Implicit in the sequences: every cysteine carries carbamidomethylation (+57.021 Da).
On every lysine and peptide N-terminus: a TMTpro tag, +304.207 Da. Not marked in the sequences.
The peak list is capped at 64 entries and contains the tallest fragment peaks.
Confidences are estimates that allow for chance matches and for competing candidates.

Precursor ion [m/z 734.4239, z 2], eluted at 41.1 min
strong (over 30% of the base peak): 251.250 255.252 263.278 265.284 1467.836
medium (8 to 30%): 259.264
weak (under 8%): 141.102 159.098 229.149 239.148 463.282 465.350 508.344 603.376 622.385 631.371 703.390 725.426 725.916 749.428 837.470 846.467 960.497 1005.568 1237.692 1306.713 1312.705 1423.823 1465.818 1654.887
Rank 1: GTPASQNGK
Probability correct: 65%
Interpreted peaks:
  508.344 y2
  622.385 y3
  837.470 y5
  1005.568 y7
  463.282 b2
  631.371 b4
  846.467 b6
  960.497 b7
  603.376 a4
  725.426 precursor-H2O++
  725.916 precursor-NH3++
  1467.836 precursor

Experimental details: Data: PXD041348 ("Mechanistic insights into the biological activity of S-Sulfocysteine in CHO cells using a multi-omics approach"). The sample is from Cricetulus griseus. The sample: run type: fraction series; strain: CHO-K1 GS; material: cells; extract: tryptic peptides, high pH reversed-phase fraction; fraction: fraction 3. Cleaved with trypsin. Measured on timsTOF Pro.